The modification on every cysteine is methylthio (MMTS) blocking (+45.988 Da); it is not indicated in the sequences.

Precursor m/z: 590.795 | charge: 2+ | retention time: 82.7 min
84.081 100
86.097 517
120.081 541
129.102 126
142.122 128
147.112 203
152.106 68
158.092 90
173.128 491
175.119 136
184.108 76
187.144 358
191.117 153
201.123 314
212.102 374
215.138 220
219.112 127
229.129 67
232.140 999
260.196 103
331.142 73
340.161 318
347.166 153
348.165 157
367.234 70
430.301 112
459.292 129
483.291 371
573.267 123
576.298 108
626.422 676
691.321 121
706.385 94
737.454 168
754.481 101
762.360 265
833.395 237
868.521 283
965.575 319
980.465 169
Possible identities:
  SLFAADSDNLK (prob. 0.99)
Molecular formula: C51H81N13O19; Theoretical neutral mass: 1179.5772 Da; Cleavages seen: 7 of 10; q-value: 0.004; Protein: Squalene epoxidase ERG1 (ERG1, P32476); Cleavage: one end was not made by the enzyme; Order taken from the database: S1-L2, S7-N9
Explained peaks:
  84.081 immonium K-NH3
  86.097 immonium L/I
  120.081 immonium F
  129.102 y1-H2O
  147.112 y1
  173.128 a2
  201.123 b2
  260.196 y2
  576.298 y5
  691.321 y6
  762.360 y7
  833.395 y8
  980.465 y9

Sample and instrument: The origin of the sample is Saccharomyces cerevisiae. Sample conditions: material: whole cell lysate, affinity pulldown eluate; medium: YPD; time: mid-exponential phase. Proteolytic enzyme: trypsin. These spectra were measured on Q Exactive.